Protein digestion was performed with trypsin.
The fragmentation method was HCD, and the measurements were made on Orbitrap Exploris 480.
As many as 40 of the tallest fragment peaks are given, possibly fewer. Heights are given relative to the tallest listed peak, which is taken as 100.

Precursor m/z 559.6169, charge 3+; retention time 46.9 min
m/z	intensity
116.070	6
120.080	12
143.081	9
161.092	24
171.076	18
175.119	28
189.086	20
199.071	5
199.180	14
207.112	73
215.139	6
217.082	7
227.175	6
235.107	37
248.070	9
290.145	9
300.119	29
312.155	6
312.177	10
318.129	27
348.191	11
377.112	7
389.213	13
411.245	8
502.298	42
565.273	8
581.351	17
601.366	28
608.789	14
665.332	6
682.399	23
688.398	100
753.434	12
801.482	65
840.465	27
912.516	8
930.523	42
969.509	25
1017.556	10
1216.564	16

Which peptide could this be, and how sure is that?
SFLISC[Carbamidomethyl]ESATGLVHR (0.99)

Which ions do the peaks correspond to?
175.119 is y(1), 312.177 is y(2), 411.245 is y(3), 581.351 is y(5), 682.399 is y(6), 753.434 is y(7), 840.465 is y(8), 969.509 is y(9), 565.273 is y(10)++, 1216.564 is y(11), 608.789 is y(11)++, 665.332 is y(12)++, 235.107 is b(2), 348.191 is b(3), 207.112 is a(2), 377.112 is internal SC[Carbamidomethyl]E, 120.080 is Imm-F

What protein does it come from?
F-box domain-containing protein (HID58_062382, A0ABQ8A1A1, Brassica napus), residues 225 to 239 (shared; other genes: 5).